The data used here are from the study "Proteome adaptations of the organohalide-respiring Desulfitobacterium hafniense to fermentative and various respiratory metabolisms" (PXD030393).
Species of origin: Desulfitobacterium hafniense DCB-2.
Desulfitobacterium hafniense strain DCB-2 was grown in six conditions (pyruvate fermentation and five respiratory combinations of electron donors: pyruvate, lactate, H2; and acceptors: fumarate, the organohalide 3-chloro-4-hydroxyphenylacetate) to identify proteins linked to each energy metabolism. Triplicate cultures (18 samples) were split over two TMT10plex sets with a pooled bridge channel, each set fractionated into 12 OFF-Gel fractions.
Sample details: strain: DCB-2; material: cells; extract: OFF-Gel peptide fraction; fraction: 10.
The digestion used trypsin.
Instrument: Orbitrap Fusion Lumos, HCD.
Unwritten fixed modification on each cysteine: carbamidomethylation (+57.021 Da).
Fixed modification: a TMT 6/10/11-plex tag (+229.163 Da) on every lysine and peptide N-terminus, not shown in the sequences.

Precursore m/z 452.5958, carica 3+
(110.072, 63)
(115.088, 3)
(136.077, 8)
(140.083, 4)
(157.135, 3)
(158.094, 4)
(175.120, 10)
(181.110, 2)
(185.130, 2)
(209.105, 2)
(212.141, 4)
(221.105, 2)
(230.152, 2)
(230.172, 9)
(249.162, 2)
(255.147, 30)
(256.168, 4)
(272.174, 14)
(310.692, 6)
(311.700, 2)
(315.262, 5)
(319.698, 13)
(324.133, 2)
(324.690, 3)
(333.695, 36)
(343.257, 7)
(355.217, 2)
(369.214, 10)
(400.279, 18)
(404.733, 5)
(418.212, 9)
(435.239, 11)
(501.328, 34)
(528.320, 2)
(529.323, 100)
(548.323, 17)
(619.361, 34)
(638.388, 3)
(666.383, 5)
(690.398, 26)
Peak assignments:
175.120 → y1 +R
272.174 → y2 +P
435.239 → y3 +Y
548.323 → y4 +I
619.361 → y5 +A
690.398 → y6 +A
343.257 → b1 +I
400.279 → b2 +G
529.323 → b3 +E
666.383 → b4 +H
333.695 → b4^2+
369.214 → b5^2+ +A
404.733 → b6^2+ +A
158.094 → y1-17
255.147 → y2-17
418.212 → y3-17
324.690 → b4-18^2+
315.262 → a1
501.328 → a3
638.388 → a4
157.135 → int AI-28
181.110 → int HA-28
185.130 → int AI
209.105 → int HA
256.168 → int AAI
324.133 → int GEH
110.072 → H immonium
136.077 → Y immonium
230.172 → intact tag
Top hit: IGEHAAIYPR [0.99]
PTMs: only the fixed ones
Calculated monoisotopic mass: 1354.7560 Da
Mass error: +7.0 ppm
Explained intensity: 92%
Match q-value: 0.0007
Protein's organism: Desulfitobacterium hafniense
Observed mass: 1354.766 Da
Stretches of unproven order: none